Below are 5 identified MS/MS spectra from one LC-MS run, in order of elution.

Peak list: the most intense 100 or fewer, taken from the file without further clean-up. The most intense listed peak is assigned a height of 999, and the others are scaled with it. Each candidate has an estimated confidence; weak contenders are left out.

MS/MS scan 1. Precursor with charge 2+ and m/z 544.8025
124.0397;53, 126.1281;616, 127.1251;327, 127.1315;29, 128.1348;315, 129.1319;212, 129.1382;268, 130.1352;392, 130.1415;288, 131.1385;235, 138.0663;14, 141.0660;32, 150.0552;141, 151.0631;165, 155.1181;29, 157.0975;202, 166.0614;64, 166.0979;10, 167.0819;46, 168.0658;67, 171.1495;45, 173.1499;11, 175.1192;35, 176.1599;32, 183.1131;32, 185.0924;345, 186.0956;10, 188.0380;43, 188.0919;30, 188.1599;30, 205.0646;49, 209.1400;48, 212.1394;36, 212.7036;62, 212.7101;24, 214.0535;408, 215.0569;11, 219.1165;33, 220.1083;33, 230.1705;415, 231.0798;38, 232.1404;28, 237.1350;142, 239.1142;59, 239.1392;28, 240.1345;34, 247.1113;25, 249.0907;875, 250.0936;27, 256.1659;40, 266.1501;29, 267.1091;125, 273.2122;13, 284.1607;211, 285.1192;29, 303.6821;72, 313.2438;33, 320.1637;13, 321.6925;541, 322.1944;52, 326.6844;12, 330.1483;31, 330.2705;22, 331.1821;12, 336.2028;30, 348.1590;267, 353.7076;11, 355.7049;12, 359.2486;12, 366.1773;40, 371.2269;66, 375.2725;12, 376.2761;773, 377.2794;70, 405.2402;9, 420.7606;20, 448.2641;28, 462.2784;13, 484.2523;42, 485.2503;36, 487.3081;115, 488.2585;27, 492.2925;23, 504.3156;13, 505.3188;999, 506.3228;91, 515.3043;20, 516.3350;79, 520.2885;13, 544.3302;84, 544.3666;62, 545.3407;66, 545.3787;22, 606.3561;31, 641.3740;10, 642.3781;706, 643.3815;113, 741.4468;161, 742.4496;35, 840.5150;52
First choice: TM[Oxidation]VVHEK[TMT6plex]
Confidence in the match: very strong, 99%
Protein's organism: Mus musculus
Assigned peaks:
376.2761	y1
505.3188	y2
642.3781	y3
741.4468	y4
371.2269	y4 2+
840.5150	y5
420.7606	y5 2+
249.0907	b2
348.1590	b3
359.2486	y1-NH3
487.3081	y2-H2O
185.0924	b2-CH4SO
231.0798	b2-H2O
284.1607	b3-CH4SO
330.1483	b3-H2O
520.2885	b5-CH4SO
320.1637	a3
209.1400	int(VH-CO)
219.1165	int(M[Oxidation]V-CO)
237.1350	int(VH)
239.1142	int(HE-CO)
247.1113	int(M[Oxidation]V)
267.1091	int(HE)
336.2028	int(VVH)
366.1773	int(VHE)
230.1705	whole tag
126.1281	tag reporter
127.1251	tag reporter
127.1315	tag reporter
128.1348	tag reporter
129.1319	tag reporter
129.1382	tag reporter
130.1352	tag reporter
130.1415	tag reporter
131.1385	tag reporter
186.0956	b2-CH4SO 13C
250.0936	b2 13C
377.2794	y1 13C
506.3228	y2 13C
643.3815	y3 13C
742.4496	y4 13C

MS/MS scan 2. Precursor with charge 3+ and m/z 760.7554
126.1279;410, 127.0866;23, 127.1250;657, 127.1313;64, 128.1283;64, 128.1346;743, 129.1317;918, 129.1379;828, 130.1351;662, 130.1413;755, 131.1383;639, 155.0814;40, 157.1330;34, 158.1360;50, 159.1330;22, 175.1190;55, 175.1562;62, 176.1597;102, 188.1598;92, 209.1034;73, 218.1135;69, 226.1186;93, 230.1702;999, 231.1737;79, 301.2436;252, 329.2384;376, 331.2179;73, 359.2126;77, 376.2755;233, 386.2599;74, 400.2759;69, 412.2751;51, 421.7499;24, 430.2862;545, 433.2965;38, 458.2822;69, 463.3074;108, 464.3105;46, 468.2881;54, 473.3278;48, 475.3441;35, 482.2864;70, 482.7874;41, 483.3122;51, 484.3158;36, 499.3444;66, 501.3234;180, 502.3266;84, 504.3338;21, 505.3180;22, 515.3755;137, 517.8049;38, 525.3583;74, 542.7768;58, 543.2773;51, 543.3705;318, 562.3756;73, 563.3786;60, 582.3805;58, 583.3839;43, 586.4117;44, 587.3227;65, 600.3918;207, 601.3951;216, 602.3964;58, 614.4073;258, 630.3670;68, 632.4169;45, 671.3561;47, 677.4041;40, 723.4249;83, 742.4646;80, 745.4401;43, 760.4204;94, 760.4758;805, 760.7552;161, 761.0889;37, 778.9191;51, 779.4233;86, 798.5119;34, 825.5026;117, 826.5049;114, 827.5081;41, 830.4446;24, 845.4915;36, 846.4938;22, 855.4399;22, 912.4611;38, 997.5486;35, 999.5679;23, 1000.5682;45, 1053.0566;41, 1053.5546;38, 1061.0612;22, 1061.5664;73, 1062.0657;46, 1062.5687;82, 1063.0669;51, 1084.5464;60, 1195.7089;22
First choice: [TMT6plex]-EVEERPDK[TMT6plex]DFAEK[TMT6plex] at M+1
Confidence in the match: strong, 95%
Protein's organism: Mus musculus
Assigned peaks:
376.2755	y1
505.3180	y2
723.4249	y4
1195.7089	y6
359.2126	b1
458.2822	b2
587.3227	b3
1084.5464	b7
542.7768	b7 2+
778.9191	b9 2+
855.4399	b5-NH3
331.2179	a1
430.2862	a2
760.4204	parent 3+
230.1702	whole tag
126.1279	tag reporter
127.1250	tag reporter
127.1313	tag reporter
128.1283	tag reporter
128.1346	tag reporter
129.1317	tag reporter
129.1379	tag reporter
130.1351	tag reporter
130.1413	tag reporter
131.1383	tag reporter
231.1737	whole tag 13C
543.2773	b7 2+ 13C
760.7552	parent 3+ 13C
761.0889	parent 3+ 13C2
779.4233	b9 2+ 13C

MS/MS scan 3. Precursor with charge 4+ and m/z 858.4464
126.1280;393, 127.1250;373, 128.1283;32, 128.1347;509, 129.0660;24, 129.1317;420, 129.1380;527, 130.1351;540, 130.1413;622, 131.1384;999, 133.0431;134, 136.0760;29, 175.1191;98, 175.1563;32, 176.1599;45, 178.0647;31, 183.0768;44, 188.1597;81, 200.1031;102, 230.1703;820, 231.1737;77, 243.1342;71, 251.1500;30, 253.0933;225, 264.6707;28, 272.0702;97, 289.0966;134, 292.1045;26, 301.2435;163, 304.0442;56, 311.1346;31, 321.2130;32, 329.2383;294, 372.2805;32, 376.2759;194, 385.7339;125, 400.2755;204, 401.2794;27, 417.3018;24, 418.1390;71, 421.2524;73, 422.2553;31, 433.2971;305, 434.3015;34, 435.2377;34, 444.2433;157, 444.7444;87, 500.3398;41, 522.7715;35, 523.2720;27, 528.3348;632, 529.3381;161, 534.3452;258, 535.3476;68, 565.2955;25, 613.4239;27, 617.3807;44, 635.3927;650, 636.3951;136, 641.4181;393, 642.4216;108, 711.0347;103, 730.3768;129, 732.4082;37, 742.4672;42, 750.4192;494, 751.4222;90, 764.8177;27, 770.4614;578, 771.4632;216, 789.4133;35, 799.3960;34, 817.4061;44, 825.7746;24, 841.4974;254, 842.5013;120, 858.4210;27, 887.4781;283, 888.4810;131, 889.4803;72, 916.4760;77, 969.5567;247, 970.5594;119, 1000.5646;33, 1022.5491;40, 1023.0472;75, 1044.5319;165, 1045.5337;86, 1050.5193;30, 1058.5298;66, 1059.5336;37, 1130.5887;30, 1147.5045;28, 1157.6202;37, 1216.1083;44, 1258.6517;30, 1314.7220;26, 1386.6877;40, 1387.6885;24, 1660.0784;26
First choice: [TMT6plex]-VAQLEAQC[Carbamidomethyl]QEPC[Carbamidomethyl]K[TMT6plex]DSVQIHDTTGK[TMT6plex] at M+1
Confidence in the match: strong, 90%
Protein's organism: Mus musculus
Assigned peaks:
376.2759	y1
433.2971	y2
534.3452	y3
635.3927	y4
750.4192	y5
887.4781	y6
444.2433	y6 2+
1000.5646	y7
1314.7220	y10
1022.5491	y14 2+
329.2383	b1
400.2755	b2
528.3348	b3
641.4181	b4
770.4614	b5
841.4974	b6
969.5567	b7
1386.6877	b10
1058.5298	b14 2+
617.3807	y4-H2O
732.4082	y5-H2O
435.2377	y6-H2O 2+
301.2435	a1
372.2805	a2
500.3398	a3
613.4239	a4
742.4672	a5
200.1031	int(AQ)
243.1342	int(LE)
251.1500	int(IH)
253.0933	int(HD)
289.0966	int(QC[Carbamidomethyl])
418.1390	int(C[Carbamidomethyl]QE)
730.3768	int(PC[Carbamidomethyl]K[TMT6plex]D)
817.4061	int(PC[Carbamidomethyl]K[TMT6plex]DS)
916.4760	int(PC[Carbamidomethyl]K[TMT6plex]DSV)
133.0431	imm. C(cam)
230.1703	whole tag
126.1280	tag reporter
127.1250	tag reporter
128.1283	tag reporter
128.1347	tag reporter
129.1317	tag reporter
129.1380	tag reporter
130.1351	tag reporter
130.1413	tag reporter
131.1384	tag reporter
231.1737	whole tag 13C
401.2794	b2 13C
434.3015	y2 13C
444.7444	y6 2+ 13C
529.3381	b3 13C
535.3476	y3 13C
636.3951	y4 13C
642.4216	b4 13C
751.4222	y5 13C
771.4632	b5 13C
842.5013	b6 13C
888.4810	y6 13C
889.4803	y6 13C2
970.5594	b7 13C
1023.0472	y14 2+ 13C
1387.6885	b10 13C

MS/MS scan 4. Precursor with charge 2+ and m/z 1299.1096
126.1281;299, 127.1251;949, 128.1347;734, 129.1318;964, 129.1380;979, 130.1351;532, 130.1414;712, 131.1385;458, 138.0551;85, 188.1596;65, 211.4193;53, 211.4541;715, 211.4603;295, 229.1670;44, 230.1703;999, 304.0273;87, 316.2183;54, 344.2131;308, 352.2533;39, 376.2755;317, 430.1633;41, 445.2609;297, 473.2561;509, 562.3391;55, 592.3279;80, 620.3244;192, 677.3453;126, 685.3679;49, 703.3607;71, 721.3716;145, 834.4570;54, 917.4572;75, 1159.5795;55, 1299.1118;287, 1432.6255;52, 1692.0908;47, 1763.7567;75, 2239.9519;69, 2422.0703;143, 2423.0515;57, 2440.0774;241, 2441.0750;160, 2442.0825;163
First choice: [TMT6plex]-NEFTLGEEC[Carbamidomethyl]ELETMTGEK[TMT6plex] plus a sodium ion in place of a proton (+21.982 Da), site not determined
Confidence in the match: strong, 90%
Protein's organism: Mus musculus
Assigned peaks:
376.2755	y1
685.3679	y4
917.4572	y6
1159.5795	y8
1763.7567	y13
344.2131	b1
473.2561	b2
620.3244	b3
721.3716	b4
834.4570	b5
703.3607	b4-H2O
316.2183	a1
445.2609	a2
592.3279	a3
1299.1118	parent 2+
230.1703	whole tag
126.1281	tag reporter
127.1251	tag reporter
128.1347	tag reporter
129.1318	tag reporter
129.1380	tag reporter
130.1351	tag reporter
130.1414	tag reporter
131.1385	tag reporter

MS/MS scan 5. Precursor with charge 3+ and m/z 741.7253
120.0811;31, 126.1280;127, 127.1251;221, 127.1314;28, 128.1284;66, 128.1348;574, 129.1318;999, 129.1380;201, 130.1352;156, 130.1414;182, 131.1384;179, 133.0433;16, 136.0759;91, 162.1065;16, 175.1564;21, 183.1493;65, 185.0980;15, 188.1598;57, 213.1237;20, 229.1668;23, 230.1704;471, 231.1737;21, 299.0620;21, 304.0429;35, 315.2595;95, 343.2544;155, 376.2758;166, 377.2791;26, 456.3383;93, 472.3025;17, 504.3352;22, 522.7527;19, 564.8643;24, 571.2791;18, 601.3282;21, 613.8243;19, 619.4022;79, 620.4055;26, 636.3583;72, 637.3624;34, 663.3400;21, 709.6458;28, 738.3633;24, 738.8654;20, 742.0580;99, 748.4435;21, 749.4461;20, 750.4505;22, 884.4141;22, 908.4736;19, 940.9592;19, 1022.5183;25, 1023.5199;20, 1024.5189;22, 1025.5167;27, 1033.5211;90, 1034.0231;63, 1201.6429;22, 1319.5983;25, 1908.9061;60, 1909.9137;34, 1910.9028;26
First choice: [TMT6plex]-LLYEC[Carbamidomethyl]NPIAYVMEK[TMT6plex], carrying a sodium ion in place of a proton (+21.982 Da) at an undetermined site
Confidence in the match: strong, 90%
Assigned peaks:
376.2758	y1
1201.6429	y8
601.3282	y8 2+
738.3633	y10 2+
884.4141	y12 2+
940.9592	y13 2+
343.2544	b1
456.3383	b2
619.4022	b3
748.4435	b4
908.4736	b5
1022.5183	b6
315.2595	a1
133.0433	imm. C(cam)
136.0759	imm. Y
230.1704	whole tag
126.1280	tag reporter
127.1251	tag reporter
127.1314	tag reporter
128.1284	tag reporter
128.1348	tag reporter
129.1318	tag reporter
129.1380	tag reporter
130.1352	tag reporter
130.1414	tag reporter
131.1384	tag reporter
231.1737	whole tag 13C
377.2791	y1 13C
620.4055	b3 13C
738.8654	y10 2+ 13C
749.4461	b4 13C
1023.5199	b6 13C
1024.5189	b6 13C2
1025.5167	b6 13C3

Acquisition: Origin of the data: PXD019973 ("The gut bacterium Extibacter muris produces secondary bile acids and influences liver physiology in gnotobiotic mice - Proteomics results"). The sample analysed here came from Mus musculus. Digest: trypsin. Mass spectrometer used: Q Exactive HF.